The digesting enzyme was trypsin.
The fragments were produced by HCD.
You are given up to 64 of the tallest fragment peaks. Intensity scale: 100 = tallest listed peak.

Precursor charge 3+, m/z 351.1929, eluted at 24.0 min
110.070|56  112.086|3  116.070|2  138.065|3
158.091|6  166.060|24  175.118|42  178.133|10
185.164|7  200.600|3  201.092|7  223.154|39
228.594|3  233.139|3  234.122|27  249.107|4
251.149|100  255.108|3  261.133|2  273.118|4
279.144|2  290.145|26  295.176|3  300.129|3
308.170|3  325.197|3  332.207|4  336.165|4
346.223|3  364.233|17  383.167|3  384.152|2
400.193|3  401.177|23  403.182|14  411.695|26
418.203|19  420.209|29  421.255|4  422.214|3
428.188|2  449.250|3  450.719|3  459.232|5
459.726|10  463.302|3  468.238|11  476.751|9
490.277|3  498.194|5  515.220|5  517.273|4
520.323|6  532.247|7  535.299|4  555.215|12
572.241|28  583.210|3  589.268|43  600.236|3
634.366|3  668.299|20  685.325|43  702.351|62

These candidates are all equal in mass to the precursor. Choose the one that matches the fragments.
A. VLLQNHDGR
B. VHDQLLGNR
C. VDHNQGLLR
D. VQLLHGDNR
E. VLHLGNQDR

E fits best. b and y ions matched in the spectrum: 3 for A, 2 for B, 2 for C, 2 for D and 11 for E.

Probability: 99%
Fragment ions: 110.070 immonium H, 112.086 immonium R-NH3, 158.091 y1-NH3, 175.118 y1, 185.164 a2, 200.600 y3-H2O++, 201.092 y3-NH3++, 223.154 int(LH-CO), 251.149 int(LH), 273.118 y2-NH3, 290.145 y2, 300.129 int(GNQ), 308.170 int(HLG), 332.207 b3-H2O, 364.233 int(LHL), 400.193 y3-H2O, 401.177 y3-NH3, 411.695 y7-NH3++, 418.203 y3, 420.209 y7++, 421.255 int(LHLG), 422.214 int(HLGN), 463.302 b4, 468.238 y8-NH3++, 476.751 y8++, 515.220 y4-NH3, 520.323 b5, 532.247 y4, 572.241 y5-NH3, 589.268 y5, 634.366 b6, 685.325 y6-NH3, 702.351 y6